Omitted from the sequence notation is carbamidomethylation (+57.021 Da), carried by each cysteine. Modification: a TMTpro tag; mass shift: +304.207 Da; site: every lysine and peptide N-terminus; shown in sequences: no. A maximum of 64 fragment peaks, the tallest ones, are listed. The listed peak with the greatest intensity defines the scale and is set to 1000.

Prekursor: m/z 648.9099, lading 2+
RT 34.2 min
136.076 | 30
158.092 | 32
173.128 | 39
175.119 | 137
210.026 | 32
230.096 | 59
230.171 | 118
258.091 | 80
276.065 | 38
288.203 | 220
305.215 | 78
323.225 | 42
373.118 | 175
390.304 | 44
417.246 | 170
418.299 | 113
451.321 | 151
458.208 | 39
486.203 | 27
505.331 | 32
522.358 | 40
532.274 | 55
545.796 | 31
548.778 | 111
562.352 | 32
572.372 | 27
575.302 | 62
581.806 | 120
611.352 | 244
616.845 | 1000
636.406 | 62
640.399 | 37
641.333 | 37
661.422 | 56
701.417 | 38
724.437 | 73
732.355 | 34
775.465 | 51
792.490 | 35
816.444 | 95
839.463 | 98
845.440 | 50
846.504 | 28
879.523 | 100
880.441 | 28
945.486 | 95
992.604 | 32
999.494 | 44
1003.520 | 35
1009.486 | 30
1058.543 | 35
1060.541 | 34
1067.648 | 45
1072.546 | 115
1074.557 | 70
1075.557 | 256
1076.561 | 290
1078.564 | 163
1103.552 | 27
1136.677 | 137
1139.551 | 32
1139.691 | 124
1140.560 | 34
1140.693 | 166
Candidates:
- ISGVNAK (0.90)
PTMs: only the fixed ones
Explained intensity: 14%
Source protein: EH domain-containing protein 4 (Ehd4, Q9EQP2)
Taxon: Mus musculus
Observed mass: 1295.805 Da
Explained peaks: y1 451.321, y2 522.358, y3 636.406, y5 792.490, y6 879.523, b1 418.299, b2 505.331, b3 562.352, b4 661.422, b5 775.465, b6 846.504, a1 390.304, precursor-NH3(2+) 640.399, cleaved tag 305.215
Likely co-fragmented peptide: M(+15.99)LAEDELR, 2+, precursor 648.84. Ions: y1 175.119, y2 288.203, y3 417.246, y4 532.274, y6 732.355, y7 845.440, b5 880.441, b6 1009.486

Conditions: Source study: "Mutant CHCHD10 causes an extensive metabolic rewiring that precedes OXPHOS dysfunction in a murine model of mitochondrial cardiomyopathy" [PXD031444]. Organism of origin: Mus musculus. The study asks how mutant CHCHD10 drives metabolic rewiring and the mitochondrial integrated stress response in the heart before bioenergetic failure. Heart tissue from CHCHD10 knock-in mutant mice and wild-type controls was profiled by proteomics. The peptides come from proteins digested with trypsin. The spectra come from Orbitrap Fusion Lumos, and fragmentation was by HCD.